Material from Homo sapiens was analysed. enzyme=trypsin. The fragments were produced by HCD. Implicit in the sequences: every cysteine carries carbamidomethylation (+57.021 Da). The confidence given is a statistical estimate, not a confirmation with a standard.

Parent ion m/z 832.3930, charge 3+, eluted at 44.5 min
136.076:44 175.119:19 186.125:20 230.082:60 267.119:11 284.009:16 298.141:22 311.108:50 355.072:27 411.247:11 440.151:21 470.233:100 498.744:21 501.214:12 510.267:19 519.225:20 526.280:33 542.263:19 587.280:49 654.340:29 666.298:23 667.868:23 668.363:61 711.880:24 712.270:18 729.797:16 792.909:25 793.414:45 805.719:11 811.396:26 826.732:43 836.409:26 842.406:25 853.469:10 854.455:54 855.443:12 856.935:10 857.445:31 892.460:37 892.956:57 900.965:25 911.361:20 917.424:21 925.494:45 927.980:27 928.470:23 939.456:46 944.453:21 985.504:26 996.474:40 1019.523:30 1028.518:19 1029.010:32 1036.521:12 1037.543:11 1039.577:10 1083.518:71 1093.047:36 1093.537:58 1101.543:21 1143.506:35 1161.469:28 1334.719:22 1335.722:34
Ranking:
#1 YM(ox)ESNAAQYSPEALASIQNHVR, 0.90
Calculated monoisotopic mass: 2494.1547 Da
Precursor mass error: +1.0 ppm
Bonds covered: 10 of 21
Taxon: Homo sapiens
Measured neutral mass: 2494.157 Da
What each peak is: 892.956 y16++ iso1, 311.108 b2+, 793.414 y14++ iso1, 136.076 imm Y, 892.460 y16++, 1093.047 y20++, 1335.722 y12+ iso1, 1029.010 y19++ iso1, 1019.523 y19-H2O++, 1161.469 b10+, 927.980 y17++, 792.909 y14++, 667.868 y12++, 298.141 internal-PEA, 1334.719 y12+, 440.151 b3+, 911.361 b8+, 1028.518 y19++, 175.119 y1+, 712.270 b6+, 411.247 y3+, 853.469 y7+, 856.935 y15++